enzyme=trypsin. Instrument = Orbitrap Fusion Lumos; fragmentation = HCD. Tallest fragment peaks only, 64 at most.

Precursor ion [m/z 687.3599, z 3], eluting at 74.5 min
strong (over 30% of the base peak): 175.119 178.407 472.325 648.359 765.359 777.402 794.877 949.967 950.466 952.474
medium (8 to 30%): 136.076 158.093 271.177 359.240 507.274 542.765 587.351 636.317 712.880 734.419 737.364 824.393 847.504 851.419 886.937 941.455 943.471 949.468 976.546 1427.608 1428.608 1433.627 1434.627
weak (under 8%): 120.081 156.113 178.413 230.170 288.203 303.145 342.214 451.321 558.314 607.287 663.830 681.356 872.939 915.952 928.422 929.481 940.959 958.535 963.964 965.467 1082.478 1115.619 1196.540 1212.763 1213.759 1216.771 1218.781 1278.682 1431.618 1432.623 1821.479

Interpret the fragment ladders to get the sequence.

Precursor m/z 687.3599 at 3+ works out to 2059.058 Da neutral mass.

y ladder (C-terminus first), start = water + proton (19.018):
y1 175.119: +156.101 = R
y2 288.203: +113.084 = L/I
y3 359.240: +71.037 = A
y4 472.325: +113.085 = L/I
y5 587.351: +115.026 = D
y6 734.419: +147.068 = F
y7 847.504: +113.085 = L/I
y8 976.546: +129.042 = E
Step from the final y ion to the whole peptide (MH+): 1083.52 = residues not identified by this step

b-ion ladder, read starting at the N-terminus, from a single proton (1.007):
b2 507.274: +506.267 = a gap consistent with A + M, or D + S, after taking off the terminal +304.21
b3 636.317: +129.043 = E
b4 765.359: +129.042 = E
b5 928.422: +163.063 = Y

b 928.422 plus y 976.546 differs from the neutral mass plus two protons by 156.10 = R

That gives [506.267 Da]EEYRELFDLALR; these steps do not settle the rest. L is written for L/I.

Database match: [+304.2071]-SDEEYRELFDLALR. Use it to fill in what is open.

506.267: [+304.2071]-SD, 506.266 by calculation
Its calculated mass is 2059.055 Da, and the precursor gives 2059.058.

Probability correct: 0.99
Marked peaks: 175.119 [y1], 288.203 [y2], 359.240 [y3], 472.325 [y4], 587.351 [y5], 734.419 [y6], 847.504 [y7], 976.546 [y8], 648.359 [y10^2+], 712.880 [y11^2+], 777.402 [y12^2+], 507.274 [b2], 636.317 [b3], 765.359 [b4], 928.422 [b5], 542.765 [b6^2+], 607.287 [b7^2+], 663.830 [b8^2+], 737.364 [b9^2+], 794.877 [b10^2+], 851.419 [b11^2+], 886.937 [b12^2+], 943.471 [b13^2+], 158.093 [y1-NH3], 271.177 [y2-NH3], 342.214 [y3-NH3], 958.535 [y8-H2O], 1115.619 [y9-NH3], 558.314 [y9-NH3^2+], 1278.682 [y10-NH3], 1196.540 [b7-NH3], 681.356 [prec-H2O^3+], 120.081 [Imm-F], 136.076 [Imm-Y]